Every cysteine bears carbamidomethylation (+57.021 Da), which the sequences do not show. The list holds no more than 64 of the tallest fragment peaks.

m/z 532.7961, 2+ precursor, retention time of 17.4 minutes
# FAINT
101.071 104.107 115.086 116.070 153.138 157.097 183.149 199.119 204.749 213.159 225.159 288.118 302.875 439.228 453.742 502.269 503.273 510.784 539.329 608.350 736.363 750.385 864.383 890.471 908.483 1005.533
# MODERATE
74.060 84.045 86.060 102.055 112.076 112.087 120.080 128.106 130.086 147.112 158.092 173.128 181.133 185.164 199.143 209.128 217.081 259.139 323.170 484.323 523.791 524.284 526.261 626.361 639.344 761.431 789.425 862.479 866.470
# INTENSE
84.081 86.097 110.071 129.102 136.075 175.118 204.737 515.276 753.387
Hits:
  [+42.0106]-RLNISYTR, 85%
Precursor mass error: +0.2 ppm; Matched intensity: 47%; Cleavages seen: 7 of 7; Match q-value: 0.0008; Order not fixed by the main ion series: none
Peak annotations: immonium T (74.060), immonium L/I (86.097), immonium R-17 (112.087), immonium Y (136.075), y1-17 (158.092), y1 (175.118), b1 (199.119), y2-17 (259.139), y3 (439.228), parent-18(2+) (523.791), parent-17(2+) (524.284), y4 (526.261), b4 (539.329), b5-18 (608.350), b5 (626.361), y5 (639.344), y6-17 (736.363), y6 (753.387), a6 (761.431), b6 (789.425), a7 (862.479), y7 (866.470), b7 (890.471)

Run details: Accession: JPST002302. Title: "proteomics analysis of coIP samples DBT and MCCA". This sample is of Mus musculus origin. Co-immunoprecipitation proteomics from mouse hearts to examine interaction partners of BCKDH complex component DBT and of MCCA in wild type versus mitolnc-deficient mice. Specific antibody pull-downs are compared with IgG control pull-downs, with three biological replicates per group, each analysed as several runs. Conditions of this sample: treatment: anti-MCCA antibody pull-down. The digest was prepared with trypsin. Instrument: Q Exactive; fragmentation: HCD.